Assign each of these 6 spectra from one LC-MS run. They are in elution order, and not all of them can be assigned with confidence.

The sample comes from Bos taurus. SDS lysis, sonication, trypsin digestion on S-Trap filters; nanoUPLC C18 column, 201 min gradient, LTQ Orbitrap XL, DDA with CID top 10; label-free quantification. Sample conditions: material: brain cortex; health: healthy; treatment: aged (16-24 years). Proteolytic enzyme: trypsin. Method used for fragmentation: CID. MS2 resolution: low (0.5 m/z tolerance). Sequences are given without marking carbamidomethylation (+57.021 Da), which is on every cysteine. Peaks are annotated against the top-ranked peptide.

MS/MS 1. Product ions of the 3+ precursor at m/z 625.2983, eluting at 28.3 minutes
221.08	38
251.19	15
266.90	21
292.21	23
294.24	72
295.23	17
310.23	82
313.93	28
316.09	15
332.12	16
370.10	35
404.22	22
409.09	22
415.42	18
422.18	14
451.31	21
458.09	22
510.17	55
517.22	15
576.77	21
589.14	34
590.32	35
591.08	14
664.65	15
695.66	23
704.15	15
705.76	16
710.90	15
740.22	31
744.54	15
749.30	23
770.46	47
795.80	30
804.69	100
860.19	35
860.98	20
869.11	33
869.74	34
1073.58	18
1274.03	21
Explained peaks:
740.22: y14^2+
804.69: y15^2+ +E
869.11: y16^2+ +E
266.90: b2 +HE
458.09: b8^2+
664.65: b12^2+
770.46: b14^2+ +PN
576.77: b16^3+ +TS
704.15: y13^2+ or b13-18^2+
Sequences that fit:
1. HEEAPGHRPTTN[+0.9840]PNTSK (unlikely)
2. HEEAPGHRPTTNPN[+0.9840]TSK (unlikely)
Too few site-determining ions to place the modification firmly.

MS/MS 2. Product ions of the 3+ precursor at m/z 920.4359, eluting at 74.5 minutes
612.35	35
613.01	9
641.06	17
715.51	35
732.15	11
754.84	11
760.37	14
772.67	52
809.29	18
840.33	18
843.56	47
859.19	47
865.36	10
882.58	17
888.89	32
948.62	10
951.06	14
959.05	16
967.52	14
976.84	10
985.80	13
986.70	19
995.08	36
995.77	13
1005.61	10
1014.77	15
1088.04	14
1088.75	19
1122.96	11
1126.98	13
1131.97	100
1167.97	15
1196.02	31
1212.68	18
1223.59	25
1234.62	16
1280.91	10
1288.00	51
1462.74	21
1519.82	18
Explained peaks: none made
Sequences that fit: no reliable match

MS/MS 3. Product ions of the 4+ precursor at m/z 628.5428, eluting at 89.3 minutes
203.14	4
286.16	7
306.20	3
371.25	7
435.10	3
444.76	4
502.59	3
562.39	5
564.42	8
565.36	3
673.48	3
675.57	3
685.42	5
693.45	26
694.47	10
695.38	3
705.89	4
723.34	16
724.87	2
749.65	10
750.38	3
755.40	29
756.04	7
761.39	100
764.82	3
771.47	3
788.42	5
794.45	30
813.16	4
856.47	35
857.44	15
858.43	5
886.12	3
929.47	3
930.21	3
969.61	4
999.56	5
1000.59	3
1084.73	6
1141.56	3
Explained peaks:
673.48: y6
705.89: y12^2+
886.12: y15^2+ +FNV
929.47: y16^2+ +S
761.39: y20^3+
794.45: y21^3+ +V
371.25: b7^2+
203.14: a2
723.34: b7-18 or y19^3+
Sequences that fit:
1. MVNN[+0.9840]GHSFNVEYDDSQDKAVLK (likely)
2. MVN[+0.9840]NGHSFNVEYDDSQDKAVLK (unlikely)
3. MVNNGHSFN[+0.9840]VEYDDSQDKAVLK (unlikely)
Too few site-determining ions to place the modification firmly.

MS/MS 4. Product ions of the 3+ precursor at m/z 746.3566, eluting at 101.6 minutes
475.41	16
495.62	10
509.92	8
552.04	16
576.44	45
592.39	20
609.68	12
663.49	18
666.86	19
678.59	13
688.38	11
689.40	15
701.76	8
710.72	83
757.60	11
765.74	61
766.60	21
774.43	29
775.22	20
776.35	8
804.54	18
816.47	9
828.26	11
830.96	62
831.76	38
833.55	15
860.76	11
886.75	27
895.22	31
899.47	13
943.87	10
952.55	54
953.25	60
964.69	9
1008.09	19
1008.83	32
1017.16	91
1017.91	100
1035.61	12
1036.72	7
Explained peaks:
475.41: y4
576.44: y5 +T
689.40: y6 +L
804.54: y7 +D
495.62: y9^2+ +GK
552.04: y10^2+ +L
609.68: y11^2+ +D
666.86: y12^2+ +D
710.72: y13^2+ +S
895.22: y16^2+ +QLQ
952.55: y17^2+ +D
1017.16: y18^2+ +E
678.59: y18^3+
688.38: b6
816.47: b7 +Q
509.92: b9^2+ +SD
Sequences that fit:
1. AMEDQLQSDDLGKDLTSVNR picked at isotope +2 (probable)
2. AMEDQLQ[+0.9840]SDDLGKDLTSVNR picked at isotope +1 (unlikely)
Deamidation and a 13C precursor both add about 1 Da.
Modifications: none

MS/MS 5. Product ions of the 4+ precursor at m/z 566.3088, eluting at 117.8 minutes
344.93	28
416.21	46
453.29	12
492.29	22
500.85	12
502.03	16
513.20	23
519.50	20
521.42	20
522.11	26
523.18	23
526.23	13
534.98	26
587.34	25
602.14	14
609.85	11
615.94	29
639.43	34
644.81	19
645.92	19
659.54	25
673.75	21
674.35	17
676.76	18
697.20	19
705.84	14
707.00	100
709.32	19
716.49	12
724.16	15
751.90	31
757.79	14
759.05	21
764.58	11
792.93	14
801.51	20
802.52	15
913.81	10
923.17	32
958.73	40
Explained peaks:
416.21: y4
602.14: y6 +GE
757.79: y15^2+
707.00: y20^3+
751.90: b14^2+
801.51: b15^2+ +V
923.17: b18^2+ +GGE
958.73: b19^2+ +A
639.43: b19^3+
Sequences that fit:
1. AAVTAFWGKVKVDEVGGEALGR picked at isotope +2 (probable)
Modifications: none

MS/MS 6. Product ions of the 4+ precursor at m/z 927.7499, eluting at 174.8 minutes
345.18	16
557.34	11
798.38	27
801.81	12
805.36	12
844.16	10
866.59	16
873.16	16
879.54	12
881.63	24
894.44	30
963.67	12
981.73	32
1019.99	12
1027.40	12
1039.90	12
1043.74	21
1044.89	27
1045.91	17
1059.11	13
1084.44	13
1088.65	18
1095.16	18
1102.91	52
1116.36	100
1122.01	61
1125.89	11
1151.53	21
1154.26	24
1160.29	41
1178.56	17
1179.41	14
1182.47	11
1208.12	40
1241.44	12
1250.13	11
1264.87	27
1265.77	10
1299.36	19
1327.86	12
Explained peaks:
345.18: y3 +IGR
894.44: y8
981.73: y9 +S
881.63: b18^2+
1044.89: b21^2+ +DIV
1102.91: b22^2+ +D
1151.53: b23^2+ +P
1208.12: b24^2+ +L
1084.44: b32^3+
1122.01: b33^3+ +I
Sequences that fit:
1. HVGDLGNVTADKN[+0.9840]GVAIVDIVDPLISLSGEYSIIGR (likely)
2. HVGDLGN[+0.9840]VTADKNGVAIVDIVDPLISLSGEYSIIGR (unlikely)
Too few site-determining ions to place the modification firmly.